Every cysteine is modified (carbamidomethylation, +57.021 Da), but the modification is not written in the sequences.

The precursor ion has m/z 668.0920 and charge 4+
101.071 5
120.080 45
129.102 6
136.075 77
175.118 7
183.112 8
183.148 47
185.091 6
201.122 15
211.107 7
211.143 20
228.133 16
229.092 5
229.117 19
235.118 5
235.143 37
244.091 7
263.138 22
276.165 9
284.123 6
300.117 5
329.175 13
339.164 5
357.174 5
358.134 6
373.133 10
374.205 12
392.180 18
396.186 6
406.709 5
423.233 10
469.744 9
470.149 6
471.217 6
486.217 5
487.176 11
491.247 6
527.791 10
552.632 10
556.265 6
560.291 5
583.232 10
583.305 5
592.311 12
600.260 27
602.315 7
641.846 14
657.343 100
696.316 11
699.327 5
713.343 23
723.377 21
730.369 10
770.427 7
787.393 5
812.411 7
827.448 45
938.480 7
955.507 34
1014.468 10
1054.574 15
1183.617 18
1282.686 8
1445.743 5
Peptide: INNEEIVSDPIYVEVQGLPHFTR
Reliability: 0.99
Alternatives: none
Elemental formula: C120H185N31O38 | Intensity explained: 93% | Cleavages seen: 18 of 22 | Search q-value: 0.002 | Source protein: Tyrosine-protein kinase Mer (MERTK, F6Y5H9) | Protein's organism: Equus caballus | Observed mass: 2668.339 Da | Residues the ladder does not order: I1-N2, N3-E4, S8-D9, P10-I11
Assignments: 657.34 -> y5, 136.08 -> immonium Y, 183.15 -> int PI-CO, 120.08 -> immonium F, 827.45 -> y7, 235.14 -> int YV-CO, 955.51 -> y8, 600.26 -> b5, 713.34 -> b6, 263.14 -> int YV, 723.38 -> y12 2+, 211.14 -> int PI, 229.12 -> int VE, 392.18 -> int YVE, 1183.62 -> y10, 228.13 -> b2, 1054.57 -> y9, 201.12 -> int VE-CO, 641.85 -> y11 2+, 329.18 -> y5 2+, 374.21 -> int PIY, 592.31 -> y10 2+, 696.32 -> b6-NH3, 487.18 -> int NNEE, 527.79 -> y9 2+, 423.23 -> y3, 1014.47 -> b9, 583.23 -> b5-NH3, 552.63 -> y14 3+, 373.13 -> int NEE, 469.74 -> y8-NH3 2+, 276.17 -> y2, 1282.69 -> y11, 211.11 -> b2-NH3, 602.32 -> int PIYVE, 938.48 -> y8-NH3, 244.09 -> int NE, 812.41 -> b7, 175.12 -> y1, 770.43 -> y6, 471.22 -> b4, 491.25 -> int YVEV, 358.13 -> int NNE, 560.29 -> y4, 583.31 -> y10-H2O 2+, 300.12 -> int SDP, 229.09 -> int NN, 339.16 -> int EVQ-H2O, 486.22 -> int NEEI, 1445.74 -> y12, 357.17 -> int EVQ, 235.12 -> int PH, 101.07 -> immonium Q

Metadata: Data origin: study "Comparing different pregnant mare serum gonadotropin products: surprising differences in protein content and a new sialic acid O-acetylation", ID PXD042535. The sample was taken from Equus caballus. Sample conditions: material: pregnant mare serum gonadotropin product; product: company A. Proteolysis was carried out with trypsin. MS/MS acquired on Q Exactive.